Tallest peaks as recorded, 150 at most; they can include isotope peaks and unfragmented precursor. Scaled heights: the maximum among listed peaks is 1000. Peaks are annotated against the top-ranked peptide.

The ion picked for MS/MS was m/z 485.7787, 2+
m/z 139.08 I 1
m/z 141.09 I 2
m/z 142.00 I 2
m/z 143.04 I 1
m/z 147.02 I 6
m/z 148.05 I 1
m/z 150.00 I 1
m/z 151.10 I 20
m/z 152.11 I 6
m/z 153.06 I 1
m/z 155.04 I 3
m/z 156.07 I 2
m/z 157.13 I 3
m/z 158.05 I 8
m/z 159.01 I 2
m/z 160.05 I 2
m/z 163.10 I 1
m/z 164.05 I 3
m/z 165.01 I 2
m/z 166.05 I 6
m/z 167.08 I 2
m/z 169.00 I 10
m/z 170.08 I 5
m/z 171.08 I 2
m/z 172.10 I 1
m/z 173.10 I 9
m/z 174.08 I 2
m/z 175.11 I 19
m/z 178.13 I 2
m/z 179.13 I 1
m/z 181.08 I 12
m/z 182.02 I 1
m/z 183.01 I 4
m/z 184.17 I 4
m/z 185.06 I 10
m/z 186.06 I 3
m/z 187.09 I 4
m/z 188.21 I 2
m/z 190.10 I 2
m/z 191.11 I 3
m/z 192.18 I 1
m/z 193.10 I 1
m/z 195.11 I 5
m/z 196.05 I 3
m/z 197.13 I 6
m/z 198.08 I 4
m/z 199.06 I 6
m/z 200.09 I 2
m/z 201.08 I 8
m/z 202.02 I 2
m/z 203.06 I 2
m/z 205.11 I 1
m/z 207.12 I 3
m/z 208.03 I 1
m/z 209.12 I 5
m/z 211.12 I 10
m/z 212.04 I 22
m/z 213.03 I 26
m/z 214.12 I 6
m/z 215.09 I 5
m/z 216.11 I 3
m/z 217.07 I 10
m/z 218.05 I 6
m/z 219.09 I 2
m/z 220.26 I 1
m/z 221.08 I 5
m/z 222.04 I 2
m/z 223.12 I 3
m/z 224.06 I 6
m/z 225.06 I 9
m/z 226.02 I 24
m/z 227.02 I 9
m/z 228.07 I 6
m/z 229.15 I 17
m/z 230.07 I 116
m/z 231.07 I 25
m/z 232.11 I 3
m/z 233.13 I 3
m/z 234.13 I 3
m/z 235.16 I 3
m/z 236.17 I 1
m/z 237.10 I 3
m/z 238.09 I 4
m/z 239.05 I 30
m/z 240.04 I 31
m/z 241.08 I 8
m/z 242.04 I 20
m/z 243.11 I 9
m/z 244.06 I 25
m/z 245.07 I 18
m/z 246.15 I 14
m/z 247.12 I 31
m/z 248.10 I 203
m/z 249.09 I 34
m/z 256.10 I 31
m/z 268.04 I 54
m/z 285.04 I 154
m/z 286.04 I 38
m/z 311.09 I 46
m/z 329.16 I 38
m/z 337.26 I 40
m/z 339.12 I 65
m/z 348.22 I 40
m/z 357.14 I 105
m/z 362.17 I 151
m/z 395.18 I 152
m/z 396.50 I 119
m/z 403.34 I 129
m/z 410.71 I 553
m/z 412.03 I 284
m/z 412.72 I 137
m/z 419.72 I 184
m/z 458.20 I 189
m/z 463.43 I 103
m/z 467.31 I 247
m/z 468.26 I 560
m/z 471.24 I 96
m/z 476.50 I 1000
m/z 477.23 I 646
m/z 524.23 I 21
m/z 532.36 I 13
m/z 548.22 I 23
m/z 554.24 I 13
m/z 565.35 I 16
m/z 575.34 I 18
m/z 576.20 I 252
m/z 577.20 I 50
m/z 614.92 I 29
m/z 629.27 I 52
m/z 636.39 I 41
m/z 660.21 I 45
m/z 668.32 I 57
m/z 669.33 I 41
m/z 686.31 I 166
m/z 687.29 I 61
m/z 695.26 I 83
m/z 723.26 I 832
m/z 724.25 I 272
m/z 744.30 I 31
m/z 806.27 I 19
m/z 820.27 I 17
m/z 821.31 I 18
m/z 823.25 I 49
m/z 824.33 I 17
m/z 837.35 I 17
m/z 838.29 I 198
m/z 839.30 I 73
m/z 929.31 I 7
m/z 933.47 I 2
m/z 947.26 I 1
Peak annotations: 151.10 = y1 +K[Label:2H(4)]; 248.10 = y2 +P; 395.18 = y3 +F; 524.23 = y4 +E; 686.31 = y5 +R[Label:13C(6)]; 412.03 = y6(2+) +H; 285.04 = b2 +FH; 576.20 = b4 +R[Label:13C(6)]E; 723.26 = b5 +F; 362.17 = b5(2+); 410.71 = b6(2+) +P; 230.07 = y2-H2O; 668.32 = y5-H2O; 403.34 = y6-H2O(2+); 268.04 = b2-NH3; 548.22 = a4; 695.26 = a5; 476.50 = p-H2O(2+); 577.20 = b4 isotope; 687.29 = y5 isotope; 724.25 = b5 isotope
Sequence: FHR[Label:13C(6)]EFPK[Label:2H(4)] (confidence 99%)
PTMs: a heavy SILAC label on R3 and a SILAC label on K7
Molecular formula: C40[13C]6H61[2H]4N13O10
Precursor mass error: -0.1 ppm
Matched intensity: 53%
Backbone bonds with an ion: 6 of 6
Species: Homo sapiens
Measured neutral mass: 969.543 Da

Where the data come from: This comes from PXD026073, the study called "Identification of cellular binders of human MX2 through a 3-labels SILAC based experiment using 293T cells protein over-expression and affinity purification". In terms of species, the sample is from Homo sapiens. Protease for the digest: trypsin. Instrument used: LTQ Orbitrap Velos. The fragment scans are low resolution (about ±0.5 m/z).